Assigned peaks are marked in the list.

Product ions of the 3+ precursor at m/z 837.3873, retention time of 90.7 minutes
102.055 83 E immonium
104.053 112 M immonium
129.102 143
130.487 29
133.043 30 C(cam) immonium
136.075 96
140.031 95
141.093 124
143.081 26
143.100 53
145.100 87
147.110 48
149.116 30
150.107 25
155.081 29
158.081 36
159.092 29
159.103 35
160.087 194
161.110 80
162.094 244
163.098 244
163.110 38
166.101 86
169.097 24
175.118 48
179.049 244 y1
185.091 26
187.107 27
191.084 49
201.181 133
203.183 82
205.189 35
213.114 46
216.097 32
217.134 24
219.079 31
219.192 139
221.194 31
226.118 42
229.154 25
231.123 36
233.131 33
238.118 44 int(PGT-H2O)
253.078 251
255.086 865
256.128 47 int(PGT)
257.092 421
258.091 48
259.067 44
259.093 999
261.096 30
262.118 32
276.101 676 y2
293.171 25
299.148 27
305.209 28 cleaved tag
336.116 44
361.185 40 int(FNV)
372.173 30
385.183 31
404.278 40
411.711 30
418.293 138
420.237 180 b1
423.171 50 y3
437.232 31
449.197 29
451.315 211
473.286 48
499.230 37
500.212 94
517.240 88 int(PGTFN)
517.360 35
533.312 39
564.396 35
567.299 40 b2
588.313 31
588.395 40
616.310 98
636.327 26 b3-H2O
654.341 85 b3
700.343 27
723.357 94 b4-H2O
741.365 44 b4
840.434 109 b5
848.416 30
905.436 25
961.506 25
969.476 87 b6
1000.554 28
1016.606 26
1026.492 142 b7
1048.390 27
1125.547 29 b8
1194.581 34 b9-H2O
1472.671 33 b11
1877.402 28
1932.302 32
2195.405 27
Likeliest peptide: [+304.2054]-DFSSVEGVSMEPGTFNVFPC[+57.0215]
Chance of being right: 99%
Alternative assignments: none in contention
Mods: an iTRAQ 8-plex tag on the N-terminus and carbamidomethylation on C20
Molecular formula: C104[13C]7H164N25[15N]O36S2
Precursor error: -1.9 ppm
Matched intensity: 26%
Cleavages seen: 12 of 19
Source protein: Collagen alpha-1(XIV) chain (COL14A1, Q05707)
Residues: 1242-1261
Measured neutral mass: 2509.140 Da
Peptide ends: one end was not made by the enzyme
Residues whose order the peaks leave open: S9-E11, P12-V17

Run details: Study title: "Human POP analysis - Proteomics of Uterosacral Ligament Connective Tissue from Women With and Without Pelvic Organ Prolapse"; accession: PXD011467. Sample origin: Homo sapiens. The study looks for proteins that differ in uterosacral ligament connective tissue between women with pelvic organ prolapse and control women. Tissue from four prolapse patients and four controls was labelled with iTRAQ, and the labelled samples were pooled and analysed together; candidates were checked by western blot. Experimental condition: material: uterosacral ligament connective tissue. Digest: trypsin. MS used: Q Exactive.